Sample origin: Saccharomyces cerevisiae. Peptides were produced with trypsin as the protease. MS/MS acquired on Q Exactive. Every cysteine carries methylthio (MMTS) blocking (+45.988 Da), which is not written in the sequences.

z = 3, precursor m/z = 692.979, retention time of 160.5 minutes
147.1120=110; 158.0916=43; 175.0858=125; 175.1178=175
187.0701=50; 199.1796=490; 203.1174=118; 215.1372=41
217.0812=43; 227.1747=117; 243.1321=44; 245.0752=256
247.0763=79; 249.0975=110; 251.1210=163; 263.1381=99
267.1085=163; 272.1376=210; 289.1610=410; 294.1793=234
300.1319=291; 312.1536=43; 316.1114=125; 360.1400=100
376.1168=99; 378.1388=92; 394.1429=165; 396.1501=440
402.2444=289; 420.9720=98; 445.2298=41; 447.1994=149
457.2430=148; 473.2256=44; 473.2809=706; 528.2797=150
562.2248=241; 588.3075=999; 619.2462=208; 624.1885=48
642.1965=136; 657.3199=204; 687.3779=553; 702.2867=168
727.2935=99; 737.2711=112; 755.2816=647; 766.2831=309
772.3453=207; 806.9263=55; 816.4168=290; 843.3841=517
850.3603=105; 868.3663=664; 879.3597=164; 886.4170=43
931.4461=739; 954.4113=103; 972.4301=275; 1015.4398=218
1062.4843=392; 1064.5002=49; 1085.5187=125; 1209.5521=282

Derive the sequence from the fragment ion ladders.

In neutral form, the 3+ precursor at m/z 692.979 has a mass of 2075.915 Da.

y ladder, starting at 19.018 for water plus a proton, read from the C-terminus:
y1 175.1178: +156.1000 = R
y 289.1610: +114.0432 = perhaps N, or G + G
y 402.2444: +113.0834 = L/I
y 473.2809: +71.0365 = A
y 588.3075: +115.0266 = D
y 687.3779: +99.0704 = V
y 816.4168: +129.0389 = E
y 931.4461: +115.0293 = D
y 1062.4843: +131.0382 = M
y 1209.5521: +147.0678 = F
Beyond the last y ion, up to the whole peptide (MH+): 867.37 = a gap, left open

Take a proton (1.007) as the start and read the b series from the N-terminus:
b2 267.1085: +266.1012 = perhaps E + H (order unknown)
b3 396.1501: +129.0416 = E
b5 642.1965: +246.0464 = perhaps C(+45.99) + P (order unknown)
b6 755.2816: +113.0851 = L/I
b7 868.3663: +113.0847 = L/I
b8 1015.4398: +147.0735 = F

Partial sequence: (266.1012 Da)E(246.0464 Da)LLFMDEVDAL(114.0432 Da)R. Read L as L or I.

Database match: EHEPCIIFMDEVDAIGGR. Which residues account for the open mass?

266.1012 = EH (calculated 266.102)
246.0464 = PC(mmts) (calculated 246.050)
114.0432 = GG (calculated 114.043)
Total: 2075.911 Da calculated, 2075.915 Da from the precursor.

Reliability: 0.99
Labelled peaks: 158.0916 y1-NH3 | 175.1178 y1 | 187.0701 int DA | 199.1796 int II-CO | 217.0812 int DE-CO | 227.1747 int II | 245.0752 int DE | 249.0975 b2-H2O | 267.1085 b2 | 272.1376 y3-NH3 | 289.1610 y3 | 360.1400 int PCI | 376.1168 int MDE | 394.1429 int FMD | 396.1501 b3 | 402.2444 y4 | 473.2256 int PCII | 473.2809 y5 | 588.3075 y6 | 624.1885 b5-H2O | 642.1965 b5 | 687.3779 y7 | 737.2711 b6-H2O | 755.2816 b6 | 816.4168 y8 | 850.3603 b7-H2O | 868.3663 b7 | 931.4461 y9 | 1015.4398 b8 | 1062.4843 y10 | 1209.5521 y11